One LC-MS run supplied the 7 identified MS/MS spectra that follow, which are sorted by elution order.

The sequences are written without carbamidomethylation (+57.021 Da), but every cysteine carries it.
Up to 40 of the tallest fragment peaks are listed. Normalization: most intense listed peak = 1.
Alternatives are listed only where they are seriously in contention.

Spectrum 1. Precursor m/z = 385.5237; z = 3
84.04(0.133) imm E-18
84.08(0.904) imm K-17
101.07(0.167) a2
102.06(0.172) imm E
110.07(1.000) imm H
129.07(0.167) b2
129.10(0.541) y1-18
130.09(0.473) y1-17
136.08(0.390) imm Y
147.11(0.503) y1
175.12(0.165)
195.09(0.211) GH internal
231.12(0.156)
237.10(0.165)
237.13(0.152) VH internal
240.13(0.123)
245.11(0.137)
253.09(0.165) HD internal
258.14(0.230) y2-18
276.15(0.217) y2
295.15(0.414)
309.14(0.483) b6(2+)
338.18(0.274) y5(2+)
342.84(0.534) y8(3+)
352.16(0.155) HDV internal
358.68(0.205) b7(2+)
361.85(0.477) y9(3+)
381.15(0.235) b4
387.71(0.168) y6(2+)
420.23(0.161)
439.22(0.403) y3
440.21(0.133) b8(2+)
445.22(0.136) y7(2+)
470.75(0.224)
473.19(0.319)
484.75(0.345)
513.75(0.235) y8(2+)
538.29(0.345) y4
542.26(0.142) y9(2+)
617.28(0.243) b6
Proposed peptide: AGHDVHVYEK
Assignment confidence: 0.99
Next best: none
Modifications: none
Elemental formula: C51H75N15O16
Backbone bonds with an ion: 9 of 9
Residues whose order the peaks leave open: none

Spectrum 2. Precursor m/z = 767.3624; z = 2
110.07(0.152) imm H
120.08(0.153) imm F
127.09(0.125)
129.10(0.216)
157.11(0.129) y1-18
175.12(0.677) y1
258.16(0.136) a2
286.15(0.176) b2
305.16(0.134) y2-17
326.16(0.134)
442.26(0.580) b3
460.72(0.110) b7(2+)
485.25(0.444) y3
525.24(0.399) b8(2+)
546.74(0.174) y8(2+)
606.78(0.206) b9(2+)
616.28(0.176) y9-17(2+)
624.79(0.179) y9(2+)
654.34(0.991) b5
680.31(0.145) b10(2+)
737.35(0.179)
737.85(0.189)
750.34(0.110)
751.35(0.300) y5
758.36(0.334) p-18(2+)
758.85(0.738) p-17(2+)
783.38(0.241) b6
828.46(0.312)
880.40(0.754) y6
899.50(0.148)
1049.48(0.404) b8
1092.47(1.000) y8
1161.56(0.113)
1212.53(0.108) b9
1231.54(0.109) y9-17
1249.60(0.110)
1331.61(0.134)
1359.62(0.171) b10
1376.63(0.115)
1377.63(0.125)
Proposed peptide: VWRPDEHEYFR
Assignment confidence: 0.99
Next best: none
Modifications: none
Elemental formula: C71H96N20O19
Backbone bonds with an ion: 8 of 10
Residues whose order the peaks leave open: V1-W2, P4-D5

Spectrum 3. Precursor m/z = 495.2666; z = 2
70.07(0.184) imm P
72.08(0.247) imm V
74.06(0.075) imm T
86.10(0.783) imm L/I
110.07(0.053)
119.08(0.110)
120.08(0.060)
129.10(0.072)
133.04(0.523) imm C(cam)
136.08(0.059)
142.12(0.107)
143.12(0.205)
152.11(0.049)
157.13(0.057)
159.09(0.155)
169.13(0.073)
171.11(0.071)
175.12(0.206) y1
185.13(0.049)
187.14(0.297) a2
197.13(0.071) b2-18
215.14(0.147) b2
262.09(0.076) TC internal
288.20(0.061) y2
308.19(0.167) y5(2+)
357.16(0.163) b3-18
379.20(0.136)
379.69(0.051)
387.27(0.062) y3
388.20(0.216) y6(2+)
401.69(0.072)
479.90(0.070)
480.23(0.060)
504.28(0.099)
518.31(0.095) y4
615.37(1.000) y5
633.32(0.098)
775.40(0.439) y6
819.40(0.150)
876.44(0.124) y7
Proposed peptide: LTCPMVLR
Assignment confidence: 0.99
Next best: none
Modifications: only the fixed ones
Elemental formula: C42H76N12O11S2
Backbone bonds with an ion: 7 of 7
Residues whose order the peaks leave open: none

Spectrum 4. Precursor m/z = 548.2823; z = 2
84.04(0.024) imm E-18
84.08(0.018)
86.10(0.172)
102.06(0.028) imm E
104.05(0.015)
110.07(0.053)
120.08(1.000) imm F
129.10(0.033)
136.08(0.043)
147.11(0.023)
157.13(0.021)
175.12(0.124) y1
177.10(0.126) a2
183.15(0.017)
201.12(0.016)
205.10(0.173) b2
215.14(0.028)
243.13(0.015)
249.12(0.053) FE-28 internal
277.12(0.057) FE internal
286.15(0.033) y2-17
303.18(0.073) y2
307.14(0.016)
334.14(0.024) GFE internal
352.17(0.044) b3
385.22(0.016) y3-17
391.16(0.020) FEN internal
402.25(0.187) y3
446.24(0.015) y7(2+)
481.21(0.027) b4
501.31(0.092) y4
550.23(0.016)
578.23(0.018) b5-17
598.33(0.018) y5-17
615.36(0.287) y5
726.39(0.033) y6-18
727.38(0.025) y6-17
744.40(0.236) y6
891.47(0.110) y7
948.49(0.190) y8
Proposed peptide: FGFENVVQR
Assignment confidence: 0.99
Next best: none
Modifications: none
Elemental formula: C50H74N14O14
Backbone bonds with an ion: 8 of 8
Residues whose order the peaks leave open: none

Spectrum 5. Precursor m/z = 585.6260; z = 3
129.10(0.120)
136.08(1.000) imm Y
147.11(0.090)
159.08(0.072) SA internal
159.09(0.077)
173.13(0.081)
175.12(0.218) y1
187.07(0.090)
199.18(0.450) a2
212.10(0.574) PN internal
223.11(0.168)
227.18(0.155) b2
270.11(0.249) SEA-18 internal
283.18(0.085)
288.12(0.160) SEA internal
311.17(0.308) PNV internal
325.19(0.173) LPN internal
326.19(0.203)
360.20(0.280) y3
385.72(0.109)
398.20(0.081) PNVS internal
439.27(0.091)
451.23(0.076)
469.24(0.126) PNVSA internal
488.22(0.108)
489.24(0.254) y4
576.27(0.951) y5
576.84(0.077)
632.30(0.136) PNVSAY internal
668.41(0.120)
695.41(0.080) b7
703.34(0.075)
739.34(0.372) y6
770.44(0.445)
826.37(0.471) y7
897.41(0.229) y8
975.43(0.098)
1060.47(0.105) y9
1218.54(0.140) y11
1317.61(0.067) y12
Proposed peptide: ILPNVSAYASYSEANR
Assignment confidence: 0.99
Next best: none
Modifications: none
Elemental formula: C77H119N21O26
Backbone bonds with an ion: 11 of 15
Residues whose order the peaks leave open: P3-N4, S6-A7, A14-N15

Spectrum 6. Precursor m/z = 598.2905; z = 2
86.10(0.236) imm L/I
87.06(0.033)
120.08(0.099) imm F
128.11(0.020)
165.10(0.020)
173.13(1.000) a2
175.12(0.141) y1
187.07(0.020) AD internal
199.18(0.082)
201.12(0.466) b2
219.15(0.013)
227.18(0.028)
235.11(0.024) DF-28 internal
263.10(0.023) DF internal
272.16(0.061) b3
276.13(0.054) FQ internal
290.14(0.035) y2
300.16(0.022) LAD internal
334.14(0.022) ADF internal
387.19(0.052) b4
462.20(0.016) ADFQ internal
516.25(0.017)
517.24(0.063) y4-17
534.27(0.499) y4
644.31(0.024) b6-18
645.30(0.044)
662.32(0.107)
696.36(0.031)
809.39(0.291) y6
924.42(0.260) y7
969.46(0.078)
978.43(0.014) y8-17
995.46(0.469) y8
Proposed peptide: SLADFQPFDR
Assignment confidence: 0.99
Next best: none
Modifications: none
Elemental formula: C54H78N14O17
Backbone bonds with an ion: 6 of 9
Residues whose order the peaks leave open: S1-L2, F5-Q6, P7-F8

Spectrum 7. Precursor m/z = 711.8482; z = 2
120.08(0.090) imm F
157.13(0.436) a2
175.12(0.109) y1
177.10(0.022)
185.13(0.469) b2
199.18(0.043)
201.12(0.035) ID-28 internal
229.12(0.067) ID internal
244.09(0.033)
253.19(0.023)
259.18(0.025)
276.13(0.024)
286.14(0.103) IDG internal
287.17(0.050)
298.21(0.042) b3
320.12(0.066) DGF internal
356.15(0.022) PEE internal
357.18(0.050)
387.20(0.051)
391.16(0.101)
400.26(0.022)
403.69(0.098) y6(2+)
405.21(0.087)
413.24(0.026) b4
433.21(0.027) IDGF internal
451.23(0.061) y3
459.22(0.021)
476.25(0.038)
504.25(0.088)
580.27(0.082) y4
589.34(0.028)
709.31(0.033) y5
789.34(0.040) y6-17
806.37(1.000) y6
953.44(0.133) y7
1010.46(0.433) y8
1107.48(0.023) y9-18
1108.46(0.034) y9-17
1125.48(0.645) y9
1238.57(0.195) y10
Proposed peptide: ALIDGFPEEFER
Assignment confidence: 0.99
Next best: none
Modifications: none
Elemental formula: C65H95N15O21
Backbone bonds with an ion: 9 of 11
Residues whose order the peaks leave open: A1-L2, F10-E11

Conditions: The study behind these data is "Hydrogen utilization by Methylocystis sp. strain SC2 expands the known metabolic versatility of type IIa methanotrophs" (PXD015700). Sample: Methylocystis hydrogenophila. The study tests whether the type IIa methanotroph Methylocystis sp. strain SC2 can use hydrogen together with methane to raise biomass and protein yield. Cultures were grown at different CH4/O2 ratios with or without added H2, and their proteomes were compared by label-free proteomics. Experimental condition: strain: SC2; material: cells. Proteins were subjected to digestion with trypsin. Recorded on Q Exactive.